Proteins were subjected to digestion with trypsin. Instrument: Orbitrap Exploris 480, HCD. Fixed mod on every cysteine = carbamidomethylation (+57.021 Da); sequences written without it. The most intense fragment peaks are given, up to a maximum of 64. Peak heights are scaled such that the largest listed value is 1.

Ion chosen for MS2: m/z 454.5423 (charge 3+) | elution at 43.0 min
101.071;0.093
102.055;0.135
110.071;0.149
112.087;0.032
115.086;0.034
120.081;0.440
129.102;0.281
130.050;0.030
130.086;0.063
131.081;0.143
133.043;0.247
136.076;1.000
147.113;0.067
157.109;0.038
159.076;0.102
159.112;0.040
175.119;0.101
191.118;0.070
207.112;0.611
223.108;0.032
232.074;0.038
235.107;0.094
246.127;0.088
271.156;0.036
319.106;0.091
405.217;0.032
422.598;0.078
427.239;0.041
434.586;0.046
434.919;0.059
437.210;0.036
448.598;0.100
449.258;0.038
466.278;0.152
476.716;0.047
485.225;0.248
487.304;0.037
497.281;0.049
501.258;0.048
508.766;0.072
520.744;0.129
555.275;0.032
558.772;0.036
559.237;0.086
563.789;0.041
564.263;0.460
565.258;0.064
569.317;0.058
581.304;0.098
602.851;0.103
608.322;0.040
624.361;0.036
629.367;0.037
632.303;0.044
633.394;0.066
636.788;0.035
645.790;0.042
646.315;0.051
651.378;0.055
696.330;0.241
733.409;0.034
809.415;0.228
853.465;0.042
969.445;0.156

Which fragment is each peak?
147.113 y1 +K, 466.278 y3 +YR, 581.304 y4 +D, 696.330 y5 +D, 809.415 y6 +L, 969.445 y7 +C, 485.225 y7++, 520.744 y8++ +A, 564.263 y9++ +S, 645.790 y10++ +Y, 235.107 b2 +AY, 129.102 y1-H2O, 130.086 y1-NH3, 476.716 y7-NH3++, 636.788 y10-H2O++, 207.112 a2, 131.081 int SA-CO, 159.076 int SA, 232.074 int AC, 319.106 int SAC, 112.087 Imm-R-NH3, 133.043 Imm-C(cam), 136.076 Imm-Y

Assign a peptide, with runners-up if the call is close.
AYSACLDDYRK
Probability correct: 99%
Competing matches: n/a

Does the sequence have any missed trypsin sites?
Missed cleavages: 1; C-terminal to R10.

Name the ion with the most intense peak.
m/z 136.076 is identified as Imm-Y, representing the immonium ion of tyrosine.

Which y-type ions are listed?
y1, y3, y4, y5, y6, y7, y8, y9 and y10.

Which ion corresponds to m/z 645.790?
mz=645.790; ion=y10++; description=the last 10 residues (YSACLDDYRK), charge 2+